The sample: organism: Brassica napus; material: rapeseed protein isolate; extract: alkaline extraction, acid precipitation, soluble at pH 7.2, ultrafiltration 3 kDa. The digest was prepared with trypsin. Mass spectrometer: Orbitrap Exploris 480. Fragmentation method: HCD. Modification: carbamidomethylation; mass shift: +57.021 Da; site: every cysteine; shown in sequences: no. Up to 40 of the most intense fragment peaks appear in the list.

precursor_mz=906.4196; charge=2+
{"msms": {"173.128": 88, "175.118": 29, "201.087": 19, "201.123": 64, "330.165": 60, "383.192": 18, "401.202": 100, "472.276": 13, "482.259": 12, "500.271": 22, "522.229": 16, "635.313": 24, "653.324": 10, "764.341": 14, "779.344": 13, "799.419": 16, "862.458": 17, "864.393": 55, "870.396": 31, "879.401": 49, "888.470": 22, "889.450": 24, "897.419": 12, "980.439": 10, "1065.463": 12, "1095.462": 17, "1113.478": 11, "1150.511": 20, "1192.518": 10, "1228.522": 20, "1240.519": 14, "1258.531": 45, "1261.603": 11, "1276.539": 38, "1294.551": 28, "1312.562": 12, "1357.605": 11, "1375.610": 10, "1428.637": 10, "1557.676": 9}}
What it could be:
* SIEAVYDDDQNPK[+162.0528]R	40%
Precursor neutral mass: 1810.825 Da
Explained peaks: y1 (175.12) | y9 (1312.56) | b2 (201.12) | b3 (330.17) | b4 (401.20) | b5 (500.27) | y9-H2O (1294.55) | b4-H2O (383.19) | b5-H2O (482.26) | a2 (173.13) | a5 (472.28) | precursor-H2O^2 (897.42) | internal EA (201.09)